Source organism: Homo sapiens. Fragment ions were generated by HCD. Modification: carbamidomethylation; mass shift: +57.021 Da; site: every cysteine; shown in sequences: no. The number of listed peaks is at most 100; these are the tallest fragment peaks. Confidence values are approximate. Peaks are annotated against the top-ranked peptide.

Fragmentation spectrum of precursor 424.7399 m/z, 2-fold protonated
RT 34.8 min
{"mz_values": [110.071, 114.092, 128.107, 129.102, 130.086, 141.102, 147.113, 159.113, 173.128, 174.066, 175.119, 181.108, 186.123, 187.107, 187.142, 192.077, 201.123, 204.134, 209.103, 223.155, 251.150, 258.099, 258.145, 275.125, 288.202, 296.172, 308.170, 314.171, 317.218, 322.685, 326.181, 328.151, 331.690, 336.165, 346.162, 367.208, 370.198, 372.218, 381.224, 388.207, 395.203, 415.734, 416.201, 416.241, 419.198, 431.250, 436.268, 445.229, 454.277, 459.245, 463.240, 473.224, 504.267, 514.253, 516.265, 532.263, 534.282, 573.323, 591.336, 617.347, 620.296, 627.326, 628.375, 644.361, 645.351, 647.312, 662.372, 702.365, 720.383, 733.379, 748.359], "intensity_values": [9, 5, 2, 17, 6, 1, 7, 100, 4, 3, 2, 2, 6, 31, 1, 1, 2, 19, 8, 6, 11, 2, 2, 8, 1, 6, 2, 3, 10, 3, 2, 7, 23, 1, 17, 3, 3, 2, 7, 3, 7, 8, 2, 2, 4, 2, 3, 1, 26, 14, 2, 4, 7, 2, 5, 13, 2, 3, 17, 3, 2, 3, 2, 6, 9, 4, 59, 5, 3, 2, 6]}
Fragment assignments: y1 +K (147.113) | y2 +G (204.134) | y3 +I (317.218) | y4 +H (454.277) | y5 +H (591.336) | y5++ (296.172) | y6 +A (662.372) | y6++ (331.690) | y7++ +V (381.224) | b2 +SV (187.107) | b3 +A (258.145) | b4 +H (395.203) | b5 +H (532.263) | b6 +I (645.351) | b7 +G (702.365) | y1-H2O (129.102) | y1-NH3 (130.086) | y2-H2O (186.123) | y4-H2O (436.268) | b5-H2O (514.253) | b6-H2O++ (314.171) | a2 (159.113) | a4 (367.208) | a5 (504.267) | a6 (617.347) | parent-H2O++ (415.734) | internal AH-CO (181.108) | internal AH (209.103) | internal HI-CO (223.155) | internal HI (251.150) | internal HH (275.125) | internal VAH (308.170) | internal AHH (346.162) | internal HHI (388.207) | internal VAHH (445.229) | internal AHHI (459.245) | imm. H (110.071)
Likeliest peptide: SVAHHIGK, 0.99
PTMs: none | Molecular formula: C37H61N13O10 | Monoisotopic mass: 847.4664 Da | Precursor mass error: -1.4 ppm | Explained intensity: 83% | From protein: Retinol dehydrogenase 12 (RDH12, Q96NR8) | Residues: 175-182 | Organism: Homo sapiens | Measured neutral mass: 847.465 Da